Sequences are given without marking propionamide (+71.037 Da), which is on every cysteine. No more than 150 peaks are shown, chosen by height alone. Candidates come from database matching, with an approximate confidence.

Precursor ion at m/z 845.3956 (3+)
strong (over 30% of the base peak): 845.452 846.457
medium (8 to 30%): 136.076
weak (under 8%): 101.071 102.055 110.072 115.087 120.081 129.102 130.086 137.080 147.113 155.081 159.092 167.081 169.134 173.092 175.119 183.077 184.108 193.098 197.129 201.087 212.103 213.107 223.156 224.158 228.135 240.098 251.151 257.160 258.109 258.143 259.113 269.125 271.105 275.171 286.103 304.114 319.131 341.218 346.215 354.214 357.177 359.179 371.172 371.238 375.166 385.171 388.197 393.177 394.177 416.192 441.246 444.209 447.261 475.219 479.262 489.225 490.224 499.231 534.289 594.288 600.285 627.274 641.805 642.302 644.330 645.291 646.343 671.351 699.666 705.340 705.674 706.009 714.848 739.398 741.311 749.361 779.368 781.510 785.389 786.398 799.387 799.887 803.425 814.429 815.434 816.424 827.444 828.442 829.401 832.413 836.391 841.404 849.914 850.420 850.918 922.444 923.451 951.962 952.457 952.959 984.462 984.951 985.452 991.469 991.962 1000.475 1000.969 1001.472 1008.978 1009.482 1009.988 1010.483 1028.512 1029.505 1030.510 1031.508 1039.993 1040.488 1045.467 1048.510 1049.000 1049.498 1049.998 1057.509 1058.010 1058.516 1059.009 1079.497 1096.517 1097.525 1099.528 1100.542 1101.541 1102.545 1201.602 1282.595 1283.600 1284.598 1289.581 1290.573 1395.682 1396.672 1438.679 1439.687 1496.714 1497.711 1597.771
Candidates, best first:
1) EAGYPNGFTTTLWSSHNHSTAQK (confidence 0.99)
Mods: none
Calculated monoisotopic mass: 2533.1622 Da
Precursor error: +1.1 ppm
Intensity explained: 33%
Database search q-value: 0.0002
Measured neutral mass: 2533.165 Da
Residues whose order the peaks leave open: E1-A2
Peaks accounted for: 147.113 (y1); 275.171 (y2); 346.215 (y3); 447.261 (y4); 534.289 (y5); 671.351 (y6); 785.389 (y7); 922.444 (y8); 1009.482 (y9); 1096.517 (y10); 1282.595 (y11); 641.805 (y11²⁺); 1395.682 (y12); 1496.714 (y13); 1597.771 (y14); 799.387 (y14²⁺); 849.914 (y15²⁺); 923.451 (y16²⁺); 951.962 (y17²⁺); 1008.978 (y18²⁺); 1057.509 (y19²⁺); 201.087 (b2); 258.109 (b3); 1438.679 (b13); 129.102 (y1-H2O); 130.086 (y1-NH3); 257.160 (y2-H2O); 258.143 (y2-NH3); 991.469 (y9-H2O); 1079.497 (y10-NH3); 841.404 (y15-NH3²⁺); 1000.475 (y18-NH3²⁺); 1048.510 (y19-H2O²⁺); 1049.000 (y19-NH3²⁺); 183.077 (b2-H2O); 240.098 (b3-H2O); 102.055 (a1); 173.092 (a2); 184.108 (int PN-CO); 212.103 (int PN); 269.125 (int PNG); 375.166 (int YPN); 416.192 (int PNGF); 101.071 (immonium Q); 110.072 (immonium H); 120.081 (immonium F); 136.076 (immonium Y); 159.092 (immonium W); 137.080 (immonium Y M+1); 213.107 (int PN M+1); 259.113 (b3 M+1); 642.302 (y11²⁺ M+1); 786.398 (y7 M+1); 799.887 (y14²⁺ M+1); 850.420 (y15²⁺ M+1); 850.918 (y15²⁺ M+2); 952.457 (y17²⁺ M+1); 952.959 (y17²⁺ M+2); 1000.969 (y18-NH3²⁺ M+1); 1001.472 (y18-NH3²⁺ M+2); 1010.483 (y9 M+1); 1049.498 (y19-NH3²⁺ M+1); 1049.998 (y19-NH3²⁺ M+2); 1058.010 (y19²⁺ M+1); 1058.516 (y19²⁺ M+2); 1059.009 (y19²⁺ M+3); 1097.525 (y10 M+1); 1283.600 (y11 M+1); 1284.598 (y11 M+2); 1439.687 (b13 M+1); 1497.711 (y13 M+1)

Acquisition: Peptides were generated by digestion with trypsin. MS used: Q Exactive.